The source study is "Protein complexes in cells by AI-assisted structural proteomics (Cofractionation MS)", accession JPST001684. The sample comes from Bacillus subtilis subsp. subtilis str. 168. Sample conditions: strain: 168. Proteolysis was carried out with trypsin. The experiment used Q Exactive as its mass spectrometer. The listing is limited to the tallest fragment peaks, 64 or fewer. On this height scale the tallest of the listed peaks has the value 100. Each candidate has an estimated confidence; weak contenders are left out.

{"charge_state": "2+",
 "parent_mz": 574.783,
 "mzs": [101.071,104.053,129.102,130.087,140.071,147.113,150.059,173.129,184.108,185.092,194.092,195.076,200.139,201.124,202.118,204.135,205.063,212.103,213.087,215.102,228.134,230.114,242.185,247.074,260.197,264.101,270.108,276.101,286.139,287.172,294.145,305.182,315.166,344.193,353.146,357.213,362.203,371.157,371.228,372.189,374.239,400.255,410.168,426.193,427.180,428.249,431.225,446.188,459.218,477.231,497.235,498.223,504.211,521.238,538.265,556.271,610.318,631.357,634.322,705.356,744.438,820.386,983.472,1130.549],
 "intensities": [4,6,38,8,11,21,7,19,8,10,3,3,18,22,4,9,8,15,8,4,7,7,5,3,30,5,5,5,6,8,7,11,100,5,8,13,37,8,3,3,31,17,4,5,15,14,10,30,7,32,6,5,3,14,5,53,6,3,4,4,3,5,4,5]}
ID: QTVDAIKENM, probability 0.99
PTMs: none | Calculated mass: 1147.5543 Da | Matched intensity: 16% | Cleavages seen: 7 of 9 | Protein match: Putative aminopeptidase YtoP (ytoP, O34924) | Location: 348-357 | Neutral mass: 1147.551 Da | Order taken from the database: Q1-T2, K7-E8
Ion assignments: 150.059 -> y1 | 264.101 -> y2 | 521.238 -> y4 | 634.322 -> y5 | 705.356 -> y6 | 820.386 -> y7 | 230.114 -> b2 | 247.074 -> y2-NH3 | 504.211 -> y4-NH3 | 212.103 -> b2-H2O | 213.087 -> b2-NH3 | 426.193 -> b4-H2O | 427.180 -> b4-NH3 | 497.235 -> b5-H2O | 498.223 -> b5-NH3 | 610.318 -> b6-H2O | 101.071 -> a1 | 202.118 -> a2 | 104.053 -> imm(M)